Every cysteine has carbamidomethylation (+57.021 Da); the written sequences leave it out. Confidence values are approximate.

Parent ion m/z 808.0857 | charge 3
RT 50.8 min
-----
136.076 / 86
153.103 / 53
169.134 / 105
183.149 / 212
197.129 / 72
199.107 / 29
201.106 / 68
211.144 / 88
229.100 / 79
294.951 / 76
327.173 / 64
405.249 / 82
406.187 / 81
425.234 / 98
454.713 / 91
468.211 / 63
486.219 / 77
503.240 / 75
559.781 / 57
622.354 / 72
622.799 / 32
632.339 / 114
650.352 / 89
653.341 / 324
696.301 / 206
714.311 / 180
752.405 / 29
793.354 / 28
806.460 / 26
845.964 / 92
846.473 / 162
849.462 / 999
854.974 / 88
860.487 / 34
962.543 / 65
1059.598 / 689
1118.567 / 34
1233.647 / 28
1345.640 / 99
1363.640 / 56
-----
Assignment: PMPTEGTPPPLSGTPIPVPAYFR, 0.90
Mass error: -2.1 ppm
Share of listed intensity explained: 82%
Bonds covered: 7 of 22
Organism: Homo sapiens
Precursor neutral mass: 2421.235 Da
Ion assignments: 136.076 [Imm-Y], 169.134 [int. PV-CO], 183.149 [int. PL-CO], 197.129 [int. PV], 199.107 [int. PT], 201.106 [a2], 211.144 [int. PL], 229.100 [b2], 327.173 [y5++], 405.249 [int. PPPL], 425.234 [y7++], 486.219 [int. PTEGT], 653.341 [y5], 696.301 [b7-H2O], 714.311 [b7], 752.405 [y6], 793.354 [b8-H2O], 845.964 [y16-H2O++], 846.473 [y16-H2O++ isotope], 849.462 [y7], 854.974 [y16++], 962.543 [y8], 1059.598 [y9], 1345.640 [b14-H2O], 1363.640 [b14]

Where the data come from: Species: Homo sapiens. Ions fragmented via HCD.